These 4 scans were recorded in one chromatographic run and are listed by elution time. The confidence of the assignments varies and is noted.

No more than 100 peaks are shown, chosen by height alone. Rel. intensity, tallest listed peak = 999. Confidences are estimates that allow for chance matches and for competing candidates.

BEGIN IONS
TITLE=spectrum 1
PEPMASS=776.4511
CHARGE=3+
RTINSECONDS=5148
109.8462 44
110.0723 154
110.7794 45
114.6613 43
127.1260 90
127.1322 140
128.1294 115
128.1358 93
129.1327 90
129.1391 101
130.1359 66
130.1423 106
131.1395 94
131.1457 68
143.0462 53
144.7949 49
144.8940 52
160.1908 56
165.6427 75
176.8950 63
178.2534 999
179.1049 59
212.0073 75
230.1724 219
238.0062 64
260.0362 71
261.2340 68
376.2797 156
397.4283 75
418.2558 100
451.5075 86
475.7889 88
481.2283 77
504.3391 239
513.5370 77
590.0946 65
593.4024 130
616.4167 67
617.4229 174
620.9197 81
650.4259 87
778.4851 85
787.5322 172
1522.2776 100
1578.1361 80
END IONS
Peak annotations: [(376.2797, "y_1 +K[+229.1629]"), (504.3391, "y_2 +Q"), (617.4229, "y_3 +L"), (787.5322, "y_5 +GL"), (593.4024, "b_3 +[+229.1629]-ILH"), (650.4259, "b_4 +G"), (778.4851, "b_5 +Q"), (475.7889, "b_7^2+ +TA"), (110.0723, "imm(H)"), (230.1724, "cleaved tag"), (127.1260, "reporter"), (127.1322, "reporter"), (128.1294, "reporter"), (128.1358, "reporter"), (129.1327, "reporter"), (129.1391, "reporter"), (130.1359, "reporter"), (130.1423, "reporter"), (131.1395, "reporter"), (131.1457, "reporter")]
Best hit: [+229.1629]-ILHGQTAM[+15.9949]SENIGLLQK[+229.1629] (confident, 99%)
Elemental formula: C96[13C]8H177N25[15N]2O30S; Explained intensity: 48%; Measured neutral mass: 2326.331 Da

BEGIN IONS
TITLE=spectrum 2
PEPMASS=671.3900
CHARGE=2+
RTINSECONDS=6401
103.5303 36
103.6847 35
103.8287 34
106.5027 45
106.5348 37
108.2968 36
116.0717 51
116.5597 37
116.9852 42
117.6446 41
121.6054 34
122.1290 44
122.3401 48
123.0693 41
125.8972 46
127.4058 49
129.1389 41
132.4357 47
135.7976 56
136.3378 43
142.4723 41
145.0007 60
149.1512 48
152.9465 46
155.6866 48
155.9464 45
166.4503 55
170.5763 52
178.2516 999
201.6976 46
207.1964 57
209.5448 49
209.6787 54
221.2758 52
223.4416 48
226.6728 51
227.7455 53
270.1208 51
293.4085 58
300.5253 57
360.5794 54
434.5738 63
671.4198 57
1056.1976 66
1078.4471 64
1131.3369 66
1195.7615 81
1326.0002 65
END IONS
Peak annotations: -
Best hit: unassigned
Measured neutral mass: 1340.765 Da

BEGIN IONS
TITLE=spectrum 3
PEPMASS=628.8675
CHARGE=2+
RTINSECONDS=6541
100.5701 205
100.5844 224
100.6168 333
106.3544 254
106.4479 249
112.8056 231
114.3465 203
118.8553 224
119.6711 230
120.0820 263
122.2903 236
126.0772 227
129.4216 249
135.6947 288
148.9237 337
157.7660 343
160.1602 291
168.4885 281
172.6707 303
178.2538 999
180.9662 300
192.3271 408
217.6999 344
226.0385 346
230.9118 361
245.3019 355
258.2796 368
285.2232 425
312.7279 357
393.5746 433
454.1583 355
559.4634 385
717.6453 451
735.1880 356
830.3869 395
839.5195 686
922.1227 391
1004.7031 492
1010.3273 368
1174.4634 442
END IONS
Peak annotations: -
Best hit: not identified
Measured neutral mass: 1255.720 Da

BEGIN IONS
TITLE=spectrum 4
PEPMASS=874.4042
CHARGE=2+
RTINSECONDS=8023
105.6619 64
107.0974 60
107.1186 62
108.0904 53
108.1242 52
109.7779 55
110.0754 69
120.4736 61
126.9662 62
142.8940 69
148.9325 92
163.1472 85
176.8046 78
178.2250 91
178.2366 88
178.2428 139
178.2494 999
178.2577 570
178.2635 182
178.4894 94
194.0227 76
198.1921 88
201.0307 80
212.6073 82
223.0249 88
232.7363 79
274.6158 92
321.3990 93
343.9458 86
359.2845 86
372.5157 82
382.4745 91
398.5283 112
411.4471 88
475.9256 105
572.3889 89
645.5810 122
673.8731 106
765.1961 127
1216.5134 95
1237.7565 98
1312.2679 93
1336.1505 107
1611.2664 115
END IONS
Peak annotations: -
Best hit: unidentified
Measured neutral mass: 1746.794 Da

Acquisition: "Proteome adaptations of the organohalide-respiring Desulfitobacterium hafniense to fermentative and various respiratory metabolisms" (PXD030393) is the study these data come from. Biological source: Desulfitobacterium hafniense DCB-2. The sample: strain: DCB-2; material: cells; extract: OFF-Gel peptide fraction; fraction: 09. enzyme=trypsin. Acquired on Orbitrap Fusion Lumos with HCD.